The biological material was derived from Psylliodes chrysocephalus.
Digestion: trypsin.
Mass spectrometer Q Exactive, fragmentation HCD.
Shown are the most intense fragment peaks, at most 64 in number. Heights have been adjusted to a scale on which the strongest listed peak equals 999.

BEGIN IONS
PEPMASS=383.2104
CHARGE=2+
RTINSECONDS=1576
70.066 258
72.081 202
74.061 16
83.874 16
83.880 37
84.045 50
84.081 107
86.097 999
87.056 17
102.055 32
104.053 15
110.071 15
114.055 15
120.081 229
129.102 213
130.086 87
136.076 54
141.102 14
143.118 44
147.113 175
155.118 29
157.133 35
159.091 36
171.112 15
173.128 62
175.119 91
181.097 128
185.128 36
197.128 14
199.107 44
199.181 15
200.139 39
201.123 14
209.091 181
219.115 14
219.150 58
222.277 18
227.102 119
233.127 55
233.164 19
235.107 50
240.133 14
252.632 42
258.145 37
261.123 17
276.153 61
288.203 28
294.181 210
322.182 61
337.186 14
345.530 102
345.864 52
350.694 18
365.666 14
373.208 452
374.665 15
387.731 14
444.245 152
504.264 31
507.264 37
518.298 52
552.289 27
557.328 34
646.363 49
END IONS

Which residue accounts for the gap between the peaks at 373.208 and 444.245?
Difference 71.037, in line with alanine (A) (residue mass 71.037).

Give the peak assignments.
imm P at 70.066, a1 at 84.045, imm K-NH3 at 84.081, imm L/I at 86.097, imm E at 102.055, y1-H2O at 129.102, y1-NH3 at 130.086, y1 at 147.113, LA-CO internal at 157.133, a2 at 181.097, LA internal at 185.128, PE-CO internal at 199.107, b2 at 209.091, PE internal at 227.102, y2-H2O at 258.145, y2 at 276.153, a3 at 294.181, y3 at 373.208, y4 at 444.245, y5 at 557.328

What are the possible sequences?
(-17.03)-QPLAPEK (0.99)

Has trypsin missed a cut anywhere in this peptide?
No, none.

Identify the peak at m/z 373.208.
The ion observed at m/z 373.208 is y3. It represents the last 3 residues (PEK), charge 1+.

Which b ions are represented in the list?
b2.